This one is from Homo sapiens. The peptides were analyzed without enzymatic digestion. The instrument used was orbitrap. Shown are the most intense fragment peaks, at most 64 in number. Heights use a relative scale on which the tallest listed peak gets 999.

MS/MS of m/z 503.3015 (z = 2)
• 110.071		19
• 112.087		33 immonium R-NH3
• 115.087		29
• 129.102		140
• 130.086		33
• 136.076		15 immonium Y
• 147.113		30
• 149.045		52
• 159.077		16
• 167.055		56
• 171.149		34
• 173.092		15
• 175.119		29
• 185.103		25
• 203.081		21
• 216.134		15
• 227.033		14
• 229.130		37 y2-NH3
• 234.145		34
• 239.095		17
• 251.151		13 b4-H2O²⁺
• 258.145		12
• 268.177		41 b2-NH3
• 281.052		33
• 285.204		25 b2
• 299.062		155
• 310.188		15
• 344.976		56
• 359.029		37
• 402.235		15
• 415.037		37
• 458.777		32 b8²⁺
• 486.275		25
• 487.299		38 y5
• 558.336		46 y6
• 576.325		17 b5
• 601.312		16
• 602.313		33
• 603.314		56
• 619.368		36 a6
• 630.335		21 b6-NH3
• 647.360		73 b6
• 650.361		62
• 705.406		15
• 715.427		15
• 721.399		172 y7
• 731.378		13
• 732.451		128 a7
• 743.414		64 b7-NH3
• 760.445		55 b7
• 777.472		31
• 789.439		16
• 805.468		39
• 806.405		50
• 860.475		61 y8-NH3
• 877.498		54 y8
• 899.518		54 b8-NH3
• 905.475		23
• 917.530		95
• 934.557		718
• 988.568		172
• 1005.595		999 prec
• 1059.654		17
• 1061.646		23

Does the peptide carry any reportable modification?
No modification to report.

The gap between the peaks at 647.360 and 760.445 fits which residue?
With a residue mass of 113.084, leucine or isoleucine (L/I) matches the gap of 113.085.

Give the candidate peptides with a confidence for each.
KRYAGALRA, confident